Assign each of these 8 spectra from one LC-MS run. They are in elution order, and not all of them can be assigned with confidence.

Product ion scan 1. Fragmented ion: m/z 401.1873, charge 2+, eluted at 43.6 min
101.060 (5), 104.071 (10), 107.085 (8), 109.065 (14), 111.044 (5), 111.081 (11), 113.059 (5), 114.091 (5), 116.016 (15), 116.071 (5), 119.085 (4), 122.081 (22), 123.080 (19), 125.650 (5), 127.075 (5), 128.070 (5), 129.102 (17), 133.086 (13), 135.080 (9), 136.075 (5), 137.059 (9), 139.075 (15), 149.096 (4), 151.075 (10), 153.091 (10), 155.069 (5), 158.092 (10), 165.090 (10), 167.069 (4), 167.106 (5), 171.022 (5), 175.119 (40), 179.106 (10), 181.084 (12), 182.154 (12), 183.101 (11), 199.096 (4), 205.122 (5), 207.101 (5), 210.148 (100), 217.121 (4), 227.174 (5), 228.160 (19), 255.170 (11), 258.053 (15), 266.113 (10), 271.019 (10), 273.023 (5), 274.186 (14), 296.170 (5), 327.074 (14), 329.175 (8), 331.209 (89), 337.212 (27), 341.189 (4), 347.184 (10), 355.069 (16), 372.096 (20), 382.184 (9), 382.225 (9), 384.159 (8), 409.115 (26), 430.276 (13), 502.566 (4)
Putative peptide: C[+57.0215]N[-17.0265]NVGVR
Estimated confidence: 30%
Lower-ranked matches: C[+57.0215]NN[-17.0265]VGVR - 20%
Measured neutral mass: 800.360 Da
Peaks accounted for, assuming the first: 175.12 (y1 +R), 274.19 (y2 +V), 331.21 (y3 +G), 430.28 (y4 +V), 258.05 (b2 +C[+57.0215]N[-17.0265]), 372.10 (b3 +N), 158.09 (y1-NH3), 355.07 (b3-NH3)

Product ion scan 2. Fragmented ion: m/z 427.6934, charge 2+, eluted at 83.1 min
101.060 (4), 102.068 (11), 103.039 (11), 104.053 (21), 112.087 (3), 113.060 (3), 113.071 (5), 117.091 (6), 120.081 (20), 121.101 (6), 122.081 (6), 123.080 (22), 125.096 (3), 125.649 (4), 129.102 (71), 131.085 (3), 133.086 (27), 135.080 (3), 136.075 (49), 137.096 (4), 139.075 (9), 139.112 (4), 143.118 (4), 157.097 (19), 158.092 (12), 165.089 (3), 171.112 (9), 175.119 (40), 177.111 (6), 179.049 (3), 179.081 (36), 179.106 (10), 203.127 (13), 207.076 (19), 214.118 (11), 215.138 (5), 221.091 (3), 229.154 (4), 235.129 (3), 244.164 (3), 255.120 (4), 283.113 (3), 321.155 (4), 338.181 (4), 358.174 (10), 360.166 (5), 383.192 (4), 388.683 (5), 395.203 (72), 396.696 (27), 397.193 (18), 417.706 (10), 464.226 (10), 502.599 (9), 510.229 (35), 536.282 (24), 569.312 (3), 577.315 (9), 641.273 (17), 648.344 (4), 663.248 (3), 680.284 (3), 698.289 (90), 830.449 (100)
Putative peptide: [+43.0058]-LGMDGYR
Estimated confidence: 90%
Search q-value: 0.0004; Protein match: Lysozyme C (LYZ, P61626); Measured neutral mass: 853.372 Da; Residues the ladder does not order: none
Peaks accounted for: 175.12 (y1 +R), 338.18 (y2 +Y), 395.20 (y3 +G), 510.23 (y4 +D), 641.27 (y5 +M), 698.29 (y6 +G), 157.10 (b1 +[+43.0058]-L), 214.12 (b2 +G), 158.09 (y1-NH3), 321.16 (y2-NH3), 129.10 (a1), 221.09 (int(GY)), 104.05 (immonium M), 112.09 (immonium R-NH3), 136.08 (immonium Y)

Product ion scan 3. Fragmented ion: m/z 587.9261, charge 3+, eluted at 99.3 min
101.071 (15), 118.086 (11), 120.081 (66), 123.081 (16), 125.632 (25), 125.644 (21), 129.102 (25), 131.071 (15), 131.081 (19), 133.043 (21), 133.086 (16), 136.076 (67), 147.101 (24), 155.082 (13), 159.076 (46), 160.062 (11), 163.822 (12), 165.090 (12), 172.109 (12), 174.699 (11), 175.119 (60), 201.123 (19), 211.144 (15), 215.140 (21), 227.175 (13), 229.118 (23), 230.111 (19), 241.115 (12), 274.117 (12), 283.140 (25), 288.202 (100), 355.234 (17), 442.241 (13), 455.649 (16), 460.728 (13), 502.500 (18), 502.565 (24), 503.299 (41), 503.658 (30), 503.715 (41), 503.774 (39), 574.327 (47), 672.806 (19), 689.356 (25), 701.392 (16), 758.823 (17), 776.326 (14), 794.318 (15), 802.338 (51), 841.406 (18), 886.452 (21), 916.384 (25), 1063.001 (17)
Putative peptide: TGSGDIENYNDATQVR with a sodium ion in place of a proton (+21.982 Da) (unlocalised)
Estimated confidence: 40%
Measured neutral mass: 1760.756 Da
Peaks accounted for: 175.12 (y1 +R), 503.30 (y4 +TQV), 574.33 (y5 +A), 689.36 (y6 +D), 672.81 (y11 2+), 758.82 (y13 2+ +GD), 802.34 (y14 2+ +S), 159.08 (b2 +TG), 131.08 (a2), 101.07 (immonium Q), 136.08 (immonium Y)

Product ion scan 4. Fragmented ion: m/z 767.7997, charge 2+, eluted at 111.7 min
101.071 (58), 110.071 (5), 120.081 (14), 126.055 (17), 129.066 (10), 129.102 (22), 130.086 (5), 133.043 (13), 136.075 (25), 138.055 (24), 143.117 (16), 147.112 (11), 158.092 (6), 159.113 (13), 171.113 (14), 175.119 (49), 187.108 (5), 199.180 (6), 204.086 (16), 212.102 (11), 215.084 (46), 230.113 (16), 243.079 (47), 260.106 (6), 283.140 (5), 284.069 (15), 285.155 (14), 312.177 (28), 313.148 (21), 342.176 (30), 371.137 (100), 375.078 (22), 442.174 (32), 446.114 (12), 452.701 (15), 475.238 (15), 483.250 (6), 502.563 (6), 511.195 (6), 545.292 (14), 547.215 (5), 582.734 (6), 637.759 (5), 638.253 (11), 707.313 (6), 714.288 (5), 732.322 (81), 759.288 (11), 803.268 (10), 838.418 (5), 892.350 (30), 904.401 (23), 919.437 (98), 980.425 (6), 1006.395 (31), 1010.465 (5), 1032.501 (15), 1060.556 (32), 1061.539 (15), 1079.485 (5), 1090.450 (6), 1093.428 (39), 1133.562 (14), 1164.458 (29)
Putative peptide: C[+39.9949]VQASNC[+57.0215]PC[+57.0215]YHR
Estimated confidence: 75%
Measured neutral mass: 1533.585 Da
Peaks accounted for: 175.12 (y1 +R), 312.18 (y2 +H), 475.24 (y3 +Y), 732.32 (y5 +PC[+57.0215]), 892.35 (y6 +C[+57.0215]), 1006.40 (y7 +N), 1093.43 (y8 +S), 547.22 (y8 2+), 1164.46 (y9 +A), 582.73 (y9 2+), 243.08 (b2 +C[+39.9949]V), 371.14 (b3 +Q), 442.17 (b4 +A), 803.27 (b7 +SNC[+57.0215]), 158.09 (y1-NH3), 637.76 (y10-H2O 2+), 638.25 (y10-NH3 2+), 511.20 (b5-H2O), 215.08 (a2), 759.29 (parent-NH3 2+), 101.07 (immonium Q), 110.07 (immonium H), 133.04 (immonium C(cam)), 136.08 (immonium Y)

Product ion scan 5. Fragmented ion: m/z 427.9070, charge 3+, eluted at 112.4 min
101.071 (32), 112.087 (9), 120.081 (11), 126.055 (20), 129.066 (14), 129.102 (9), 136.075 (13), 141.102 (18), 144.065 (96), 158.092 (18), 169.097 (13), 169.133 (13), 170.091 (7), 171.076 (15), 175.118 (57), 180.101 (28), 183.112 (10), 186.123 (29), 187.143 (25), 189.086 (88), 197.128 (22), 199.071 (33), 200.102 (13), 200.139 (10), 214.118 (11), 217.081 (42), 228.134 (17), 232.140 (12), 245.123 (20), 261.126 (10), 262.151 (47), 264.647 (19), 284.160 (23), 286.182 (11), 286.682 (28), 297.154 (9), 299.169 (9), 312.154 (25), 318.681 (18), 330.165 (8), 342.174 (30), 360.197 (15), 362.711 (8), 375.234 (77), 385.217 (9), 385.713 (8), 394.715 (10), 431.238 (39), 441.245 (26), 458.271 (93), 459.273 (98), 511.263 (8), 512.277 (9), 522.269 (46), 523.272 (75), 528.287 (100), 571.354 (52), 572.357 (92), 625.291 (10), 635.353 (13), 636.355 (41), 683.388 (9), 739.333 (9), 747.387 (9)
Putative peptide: VAQAASGIIAHSR as its M+1 isotope
Estimated confidence: 50%
Measured neutral mass: 1280.699 Da (M+1 peak)
Peaks accounted for: 175.12 (y1 +R), 262.15 (y2 +S), 299.17 (b3 +VAQ), 441.25 (b5 +AA), 158.09 (y1-NH3), 245.12 (y2-NH3), 101.07 (immonium Q), 112.09 (immonium R-NH3)

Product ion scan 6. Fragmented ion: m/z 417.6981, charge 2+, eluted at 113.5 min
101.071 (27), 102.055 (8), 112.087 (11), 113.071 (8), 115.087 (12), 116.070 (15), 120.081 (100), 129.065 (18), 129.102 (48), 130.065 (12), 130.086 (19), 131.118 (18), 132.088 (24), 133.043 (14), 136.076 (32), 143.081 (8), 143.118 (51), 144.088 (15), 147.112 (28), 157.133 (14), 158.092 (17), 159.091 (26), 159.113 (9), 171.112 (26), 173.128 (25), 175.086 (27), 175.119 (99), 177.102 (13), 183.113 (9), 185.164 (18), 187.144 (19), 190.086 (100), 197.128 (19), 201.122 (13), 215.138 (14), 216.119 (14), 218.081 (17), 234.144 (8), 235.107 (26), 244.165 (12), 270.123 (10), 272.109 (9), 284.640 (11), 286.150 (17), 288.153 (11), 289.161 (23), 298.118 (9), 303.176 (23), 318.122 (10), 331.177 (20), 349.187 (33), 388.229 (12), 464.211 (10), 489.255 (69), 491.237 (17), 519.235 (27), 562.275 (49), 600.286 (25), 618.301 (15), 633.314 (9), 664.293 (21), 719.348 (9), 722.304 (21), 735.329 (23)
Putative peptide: VAAGNSC[+57.0215]R
Estimated confidence: 35%
Measured neutral mass: 833.382 Da
Peaks accounted for: 175.12 (y1 +R), 664.29 (y6), 735.33 (y7 +A), 171.11 (b2 +VA), 158.09 (y1-NH3), 318.12 (y2-NH3), 143.12 (a2), 112.09 (immonium R-NH3), 133.04 (immonium C(cam))

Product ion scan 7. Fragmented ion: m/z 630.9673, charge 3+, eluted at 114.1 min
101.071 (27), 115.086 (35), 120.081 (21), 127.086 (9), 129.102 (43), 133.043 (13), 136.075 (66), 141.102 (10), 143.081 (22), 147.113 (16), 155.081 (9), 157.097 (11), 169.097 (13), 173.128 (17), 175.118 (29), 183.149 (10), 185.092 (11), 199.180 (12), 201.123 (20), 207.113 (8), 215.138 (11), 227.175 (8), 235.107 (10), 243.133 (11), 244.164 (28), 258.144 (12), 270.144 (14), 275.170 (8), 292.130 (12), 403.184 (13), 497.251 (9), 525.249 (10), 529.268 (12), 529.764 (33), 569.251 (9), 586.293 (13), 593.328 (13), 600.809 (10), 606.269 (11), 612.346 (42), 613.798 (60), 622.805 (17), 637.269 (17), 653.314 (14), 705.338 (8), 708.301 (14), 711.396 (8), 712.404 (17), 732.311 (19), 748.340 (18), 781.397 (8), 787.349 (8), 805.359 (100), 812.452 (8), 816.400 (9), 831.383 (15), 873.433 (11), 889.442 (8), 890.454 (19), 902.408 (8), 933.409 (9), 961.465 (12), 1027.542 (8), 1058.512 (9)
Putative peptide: [+43.0058]-VYKPC[+57.0215]GPIQPATC[+57.0215]NSR
Estimated confidence: 35%
Measured neutral mass: 1889.880 Da
Peaks accounted for: 175.12 (y1 +R), 637.27 (y5), 708.30 (y6 +A), 805.36 (y7 +P), 403.18 (y7 2+), 933.41 (y8 +Q), 143.08 (b1 +[+43.0058]-V), 748.34 (b6), 787.35 (y7-H2O), 115.09 (a1), 270.14 (int(PAT)), 525.25 (int(PC[+57.0215]GPI)), 101.07 (immonium Q), 133.04 (immonium C(cam)), 136.08 (immonium Y)

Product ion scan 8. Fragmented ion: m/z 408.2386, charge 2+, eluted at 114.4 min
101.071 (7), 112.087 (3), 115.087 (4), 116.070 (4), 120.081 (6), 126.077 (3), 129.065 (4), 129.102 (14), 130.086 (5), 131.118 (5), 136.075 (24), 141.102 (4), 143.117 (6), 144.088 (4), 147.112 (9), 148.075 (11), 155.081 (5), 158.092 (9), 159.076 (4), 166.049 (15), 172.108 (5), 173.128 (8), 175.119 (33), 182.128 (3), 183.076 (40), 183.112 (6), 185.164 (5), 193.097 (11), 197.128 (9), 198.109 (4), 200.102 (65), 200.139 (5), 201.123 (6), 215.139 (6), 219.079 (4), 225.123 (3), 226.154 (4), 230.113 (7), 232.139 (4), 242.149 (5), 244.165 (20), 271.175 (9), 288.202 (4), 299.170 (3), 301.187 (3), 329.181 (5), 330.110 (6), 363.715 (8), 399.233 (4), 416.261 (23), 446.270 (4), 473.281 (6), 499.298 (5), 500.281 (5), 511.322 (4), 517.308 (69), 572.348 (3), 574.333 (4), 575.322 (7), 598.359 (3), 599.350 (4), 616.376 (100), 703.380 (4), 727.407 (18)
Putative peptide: AQVTGALR
Estimated confidence: 99%
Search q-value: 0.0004; Protein match: Matrix metalloproteinase-9 (MMP9, P14780); Measured neutral mass: 814.463 Da; Residues the ladder does not order: A1-Q2, G5-A6
Peaks accounted for: 175.12 (y1 +R), 288.20 (y2 +L), 416.26 (y4 +GA), 517.31 (y5 +T), 616.38 (y6 +V), 200.10 (b2 +AQ), 299.17 (b3 +V), 158.09 (y1-NH3), 499.30 (y5-H2O), 500.28 (y5-NH3), 599.35 (y6-NH3), 727.41 (y7-NH3), 363.72 (y7-H2O 2+), 183.08 (b2-NH3), 172.11 (a2), 271.18 (a3), 399.23 (parent-H2O 2+), 129.07 (int(GA)), 159.08 (int(TG)), 173.13 (int(VT-CO)), 183.11 (int(VT-H2O)), 201.12 (int(VT)), 230.11 (int(TGA)), 242.15 (int(GAL)), 329.18 (int(QVT)), 101.07 (immonium Q), 112.09 (immonium R-NH3)

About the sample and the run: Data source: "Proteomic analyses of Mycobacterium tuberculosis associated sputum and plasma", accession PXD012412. The study covers Mycobacterium tuberculosis and Homo sapiens. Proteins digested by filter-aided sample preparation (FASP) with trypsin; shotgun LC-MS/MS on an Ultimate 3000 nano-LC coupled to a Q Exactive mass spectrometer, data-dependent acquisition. Sample conditions: extract: FASP tryptic digest. The digest was prepared with trypsin. Data were collected with HCD fragmentation on Q Exactive.